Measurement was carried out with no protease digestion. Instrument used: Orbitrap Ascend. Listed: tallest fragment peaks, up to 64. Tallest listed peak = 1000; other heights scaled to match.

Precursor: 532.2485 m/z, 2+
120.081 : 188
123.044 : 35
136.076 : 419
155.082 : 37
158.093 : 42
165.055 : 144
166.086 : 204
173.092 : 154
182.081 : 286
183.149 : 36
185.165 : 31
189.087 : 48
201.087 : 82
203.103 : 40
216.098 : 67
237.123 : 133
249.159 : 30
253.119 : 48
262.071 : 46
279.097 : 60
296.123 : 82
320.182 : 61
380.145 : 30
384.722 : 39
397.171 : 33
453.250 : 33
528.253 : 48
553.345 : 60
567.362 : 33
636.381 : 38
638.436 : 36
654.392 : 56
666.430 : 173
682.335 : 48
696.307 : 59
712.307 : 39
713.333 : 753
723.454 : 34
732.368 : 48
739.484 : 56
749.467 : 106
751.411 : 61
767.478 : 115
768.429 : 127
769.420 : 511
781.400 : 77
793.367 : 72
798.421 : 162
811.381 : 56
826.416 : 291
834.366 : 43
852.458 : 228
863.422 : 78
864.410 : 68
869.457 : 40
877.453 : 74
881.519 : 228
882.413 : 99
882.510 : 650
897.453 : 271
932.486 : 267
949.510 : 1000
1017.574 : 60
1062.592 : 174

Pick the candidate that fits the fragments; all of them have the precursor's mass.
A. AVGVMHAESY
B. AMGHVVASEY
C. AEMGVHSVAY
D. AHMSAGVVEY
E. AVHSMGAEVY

Answer: C, AEMGVHSVAY. Matched b and y ions per candidate: 2 for A, 3 for B, 7 for C, 2 for D and 2 for E.

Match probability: 99%
Labelled peaks: 182.081 = y1; 253.119 = y2; 732.368 = y7; 201.087 = b2; 712.307 = b7; 811.381 = b8; 882.413 = b9; 793.367 = b8-H2O; 864.410 = b9-H2O; 173.092 = a2; 136.076 = imm. Y